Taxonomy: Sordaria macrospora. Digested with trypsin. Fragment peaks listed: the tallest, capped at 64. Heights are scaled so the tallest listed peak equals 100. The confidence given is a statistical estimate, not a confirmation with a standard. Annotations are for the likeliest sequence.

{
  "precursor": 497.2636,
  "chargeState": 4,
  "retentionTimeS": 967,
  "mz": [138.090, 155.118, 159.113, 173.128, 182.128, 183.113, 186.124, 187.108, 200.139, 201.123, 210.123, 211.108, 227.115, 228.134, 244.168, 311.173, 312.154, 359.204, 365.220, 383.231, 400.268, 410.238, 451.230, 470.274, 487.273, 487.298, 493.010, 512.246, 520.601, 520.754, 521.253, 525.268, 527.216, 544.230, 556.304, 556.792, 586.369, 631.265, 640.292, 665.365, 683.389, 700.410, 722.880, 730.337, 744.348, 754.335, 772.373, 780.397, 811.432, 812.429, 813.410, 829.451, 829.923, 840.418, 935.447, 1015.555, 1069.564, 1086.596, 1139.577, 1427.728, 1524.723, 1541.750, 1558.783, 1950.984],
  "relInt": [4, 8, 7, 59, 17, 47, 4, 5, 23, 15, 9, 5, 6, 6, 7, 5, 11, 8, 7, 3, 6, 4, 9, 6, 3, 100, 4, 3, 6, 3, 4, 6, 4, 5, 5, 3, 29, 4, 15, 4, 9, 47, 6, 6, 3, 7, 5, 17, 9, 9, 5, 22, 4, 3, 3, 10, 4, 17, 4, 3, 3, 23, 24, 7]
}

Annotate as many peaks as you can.
y(2) +PK	244.17
y(3) +R	400.27
y(4) +S	487.30
y(5) +V	586.37
y(6) +N	700.41
y(7) +E	829.45
y(9) +SV	1015.56
y(10) +A	1086.60
y(14)	1558.78
b(2) +QV	228.13
y(4)-NH3	470.27
y(6)-NH3	683.39
y(7)-NH3	812.43
y(10)-NH3	1069.56
y(14)-NH3	1541.75
b(2)-H2O	210.12
b(2)-NH3	211.11
b(3)-H2O	311.17
b(3)-NH3	312.15
b(4)-H2O	410.24
b(5)-H2O	525.27
b(6)-H2O	640.29
b(7)-H2O	754.34
b(10)-H2O^2+	520.75
b(11)-H2O	1139.58
a(2)	200.14
prec-NH3^4+	493.01
internal SV-CO	159.11
internal VT-CO	173.13
internal VT-H2O	183.11
internal SV	187.11
internal VT	201.12

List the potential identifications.
QVTVDDNKASVENVSRPK, 99%

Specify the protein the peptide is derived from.
Pyruvate carboxylase (SMACR_05967, A0A8S8ZUM7), residues 1056 to 1073.

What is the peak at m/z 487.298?
The peak at m/z 487.298 is the ion y(4), which here means the last 4 residues (SRPK), charge 1+.

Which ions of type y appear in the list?
y2, y3, y4, y5, y6, y7, y9, y10 and y14.